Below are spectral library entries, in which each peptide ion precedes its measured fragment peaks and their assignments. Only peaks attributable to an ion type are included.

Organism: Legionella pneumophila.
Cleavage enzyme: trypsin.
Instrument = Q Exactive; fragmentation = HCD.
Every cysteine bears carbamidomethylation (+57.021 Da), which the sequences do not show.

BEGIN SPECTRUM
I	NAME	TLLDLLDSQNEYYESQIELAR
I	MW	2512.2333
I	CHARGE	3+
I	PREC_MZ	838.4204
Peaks
* 101.071:6 "imm(Q)"
* 102.055:9 "imm(E)"
* 136.076:100 "imm(Y)"
* 175.119:18 "y(1)"
* 187.144:38 "a(2)"
* 197.129:3 "b(2)-H2O"
* 201.123:5 "int(LD-CO)"
* 215.139:34 "b(2)"
* 216.098:12 "int(SQ)"
* 226.082:5 "int(NE-H2O)"
* 227.175:3 "int(LL)"
* 229.118:8 "int(LD)"
* 244.093:9 "int(NE)"
* 246.156:15 "y(2)"
* 265.118:6 "int(EY-CO)"
* 293.113:12 "int(EY)"
* 299.139:7 "int(YY-CO)"
* 327.131:5 "int(YY)"
* 328.223:7 "b(3)"
* 342.202:11 "int(LLD)"
* 359.240:21 "y(3)"
* 407.156:4 "int(NEY)"
* 425.239:10 "b(4)-H2O"
* 443.250:14 "b(4)"
* 455.287:3 "int(LLDL)"
* 456.177:3 "int(EYY)"
* 459.183:3 "int(SQNE)"
* 488.283:33 "y(4)"
* 528.339:4 "a(5)"
* 538.324:12 "b(5)-H2O"
* 556.335:12 "b(5)"
* 601.367:32 "y(5)"
* 651.408:4 "b(6)-H2O"
* 669.419:9 "b(6)"
* 729.426:14 "y(6)"
* 784.446:8 "b(7)"
* 816.458:51 "y(7)"
* 927.490:5 "y(8)-H2O"
* 945.501:44 "y(8)"
* 999.537:3 "b(9)"
* 1108.564:45 "y(9)"
* 1113.581:3 "b(10)"
* 1242.622:12 "b(11)"
* 1271.628:17 "y(10)"
* 1400.671:3 "y(11)"
* 1405.688:3 "b(12)"
* 1514.714:3 "y(12)"
END SPECTRUM
Confidence in the match: very strong

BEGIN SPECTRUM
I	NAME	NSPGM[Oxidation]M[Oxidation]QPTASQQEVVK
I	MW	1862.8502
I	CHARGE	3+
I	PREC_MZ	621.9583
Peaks
* 101.071:38 "imm(Q)"
* 129.102:58 "y(1)-H2O"
* 130.086:25 "y(1)-NH3"
* 147.113:55 "y(1)"
* 174.087:100 "a(2)"
* 202.082:75 "b(2)"
* 246.181:32 "y(2)"
* 345.249:18 "y(3)"
* 577.211:44 "int(PGM[Oxidation]M[Oxidation]Q)"
* 602.351:32 "y(5)"
* 730.410:21 "y(6)"
* 778.286:34 "b(7)"
* 817.443:76 "y(7)"
* 888.481:62 "y(8)"
* 989.526:29 "y(9)"
* 1068.570:23 "y(10)-H2O"
* 1086.580:51 "y(10)"
END SPECTRUM
Confidence in the match: very strong

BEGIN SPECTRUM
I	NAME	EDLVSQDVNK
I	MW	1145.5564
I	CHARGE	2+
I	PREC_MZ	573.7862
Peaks
* 101.071:2 "imm(Q)"
* 102.055:4 "a(1)"
* 129.102:12 "y(1)-H2O"
* 130.086:4 "y(1)-NH3"
* 147.113:7 "y(1)"
* 185.165:10 "int(LV-CO)"
* 187.108:3 "int(VS)"
* 201.123:3 "int(DL-CO)"
* 213.160:3 "int(LV)"
* 216.098:6 "int(SQ)"
* 217.082:8 "a(2)"
* 227.066:17 "b(2)-H2O"
* 229.118:3 "int(DL)"
* 243.145:2 "y(2)-H2O"
* 244.093:2 "int(QD)"
* 244.129:4 "y(2)-NH3"
* 245.077:49 "b(2)"
* 261.156:22 "y(2)"
* 330.166:3 "a(3)"
* 331.125:15 "int(SQD)"
* 340.150:16 "b(3)-H2O"
* 343.161:2 "int(QDV)"
* 358.161:21 "b(3)"
* 360.224:10 "y(3)"
* 430.193:11 "int(VSQD)"
* 439.219:4 "b(4)-H2O"
* 475.251:13 "y(4)"
* 526.251:2 "b(5)-H2O"
* 585.300:3 "y(5)-H2O"
* 586.283:5 "y(5)-NH3"
* 603.310:8 "y(5)"
* 673.314:3 "y(6)-NH3"
* 690.342:100 "y(6)"
* 771.398:2 "y(7)-H2O"
* 789.411:33 "y(7)"
* 902.494:9 "y(8)"
* 1017.521:2 "y(9)"
END SPECTRUM
Confidence in the match: very strong

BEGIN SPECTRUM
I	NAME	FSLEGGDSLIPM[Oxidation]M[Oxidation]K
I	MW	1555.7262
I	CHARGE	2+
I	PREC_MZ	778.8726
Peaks
* 120.081:11 "imm(F)"
* 129.102:2 "y(1)-H2O"
* 147.113:2 "y(1)"
* 173.129:4 "int(SL-CO)"
* 201.123:9 "int(SL)"
* 207.113:5 "a(2)"
* 215.139:5 "int(LE-CO)"
* 217.097:6 "b(2)-H2O"
* 235.108:10 "b(2)"
* 243.134:8 "int(LE)"
* 245.096:3 "int(PM[Oxidation])"
* 294.148:6 "y(2)"
* 300.155:2 "int(LEG)"
* 330.166:3 "int(SLE)"
* 330.181:16 "b(3)-H2O"
* 348.192:2 "b(3)"
* 359.119:2 "int(EGGD)"
* 377.185:2 "y(3)-CH4SO"
* 387.187:2 "int(SLEG)"
* 392.131:3 "int(PM[Oxidation]M[Oxidation])"
* 441.183:2 "y(3)"
* 449.240:3 "a(4)"
* 474.238:47 "y(4)-CH4SO"
* 477.235:3 "b(4)"
* 520.225:3 "y(4)-H2O"
* 538.237:100 "y(4)"
* 587.322:4 "y(5)-CH4SO"
* 651.321:8 "y(5)"
* 706.305:2 "b(7)"
* 775.325:2 "b(8)-H2O"
* 787.439:2 "y(7)-CH4SO"
* 851.438:4 "y(7)"
* 888.409:4 "b(9)-H2O"
* 902.466:2 "y(8)-CH4SO"
* 906.424:2 "b(9)"
* 959.488:2 "y(9)-CH4SO"
* 966.466:2 "y(8)"
* 1016.509:9 "y(10)-CH4SO"
* 1023.487:3 "y(9)"
* 1080.507:9 "y(10)"
* 1145.551:3 "y(11)-CH4SO"
* 1209.550:5 "y(11)"
END SPECTRUM
Confidence in the match: very strong